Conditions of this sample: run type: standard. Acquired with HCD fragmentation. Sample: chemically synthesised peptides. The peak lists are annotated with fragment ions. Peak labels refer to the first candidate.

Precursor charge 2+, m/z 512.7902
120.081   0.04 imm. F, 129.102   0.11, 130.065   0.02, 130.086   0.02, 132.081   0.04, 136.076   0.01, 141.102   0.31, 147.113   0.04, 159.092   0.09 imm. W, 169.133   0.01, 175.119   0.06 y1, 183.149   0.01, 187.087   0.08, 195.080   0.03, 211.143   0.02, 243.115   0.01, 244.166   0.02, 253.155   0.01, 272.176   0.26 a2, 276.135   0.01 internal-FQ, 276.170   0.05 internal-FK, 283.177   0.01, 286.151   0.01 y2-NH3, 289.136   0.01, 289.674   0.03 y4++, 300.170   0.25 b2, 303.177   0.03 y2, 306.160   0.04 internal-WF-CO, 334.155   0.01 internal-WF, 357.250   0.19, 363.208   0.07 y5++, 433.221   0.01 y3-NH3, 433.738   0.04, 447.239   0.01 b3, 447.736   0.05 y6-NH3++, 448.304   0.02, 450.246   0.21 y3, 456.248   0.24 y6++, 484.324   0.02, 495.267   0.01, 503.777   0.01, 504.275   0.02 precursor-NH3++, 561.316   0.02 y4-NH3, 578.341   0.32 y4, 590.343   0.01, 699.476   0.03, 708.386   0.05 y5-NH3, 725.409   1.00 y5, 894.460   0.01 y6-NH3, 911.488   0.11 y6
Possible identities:
#1 LWFKFQR, 0.99
PTMs: none
Molecular formula: C52H73N13O9
Measured neutral mass: 1023.566 Da